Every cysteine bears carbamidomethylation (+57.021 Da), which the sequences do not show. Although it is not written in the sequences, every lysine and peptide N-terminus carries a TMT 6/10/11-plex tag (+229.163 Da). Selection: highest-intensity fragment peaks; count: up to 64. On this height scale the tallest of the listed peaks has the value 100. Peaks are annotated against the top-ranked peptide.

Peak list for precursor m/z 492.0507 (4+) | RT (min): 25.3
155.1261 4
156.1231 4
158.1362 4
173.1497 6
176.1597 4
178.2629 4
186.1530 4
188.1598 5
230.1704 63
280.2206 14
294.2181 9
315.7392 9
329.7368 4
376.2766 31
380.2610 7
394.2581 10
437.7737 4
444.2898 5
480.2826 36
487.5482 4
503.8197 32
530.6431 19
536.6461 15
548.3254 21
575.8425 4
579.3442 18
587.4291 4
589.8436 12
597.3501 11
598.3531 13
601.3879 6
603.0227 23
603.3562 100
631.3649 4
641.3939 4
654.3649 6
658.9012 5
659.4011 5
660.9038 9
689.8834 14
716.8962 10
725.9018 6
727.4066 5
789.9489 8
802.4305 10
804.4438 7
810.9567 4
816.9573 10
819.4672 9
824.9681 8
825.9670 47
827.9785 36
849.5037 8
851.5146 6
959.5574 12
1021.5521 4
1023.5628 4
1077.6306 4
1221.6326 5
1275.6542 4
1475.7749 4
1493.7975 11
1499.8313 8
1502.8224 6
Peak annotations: 376.2766 [y1] | 548.3254 [y3] | 503.8197 [y5^2] | 589.8436 [y7^2] | 654.3649 [y8^2] | 689.8834 [y9^2] | 587.4291 [b1] | 294.2181 [b1^2] | 329.7368 [b2^2] | 394.2581 [b3^2] | 959.5574 [b5] | 480.2826 [b5^2] | 530.6431 [b9^3] | 444.2898 [y4-H2O^2] | 487.5482 [p-H2O^4] | 631.3649 [int(GDTK)] | 230.1704 [cleaved tag]
Putative IDs:
1. KAEGDTKGDK (very strong)
Molecular formula: C74[13C]16H153N17[15N]4O26
Mass error: +1.2 ppm
Bonds covered: 6 of 9
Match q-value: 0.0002
Neutral mass: 1964.174 Da

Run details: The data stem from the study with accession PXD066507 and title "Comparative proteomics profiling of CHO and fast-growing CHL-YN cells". The sample is from Cricetulus griseus. The sample: tmt channels: CHO-K1-IgG cells, CHL-YN-IgG cells, lung tissue (triplicates); fraction: 12. The protease here was trypsin. These are HCD spectra acquired on Orbitrap Fusion Lumos.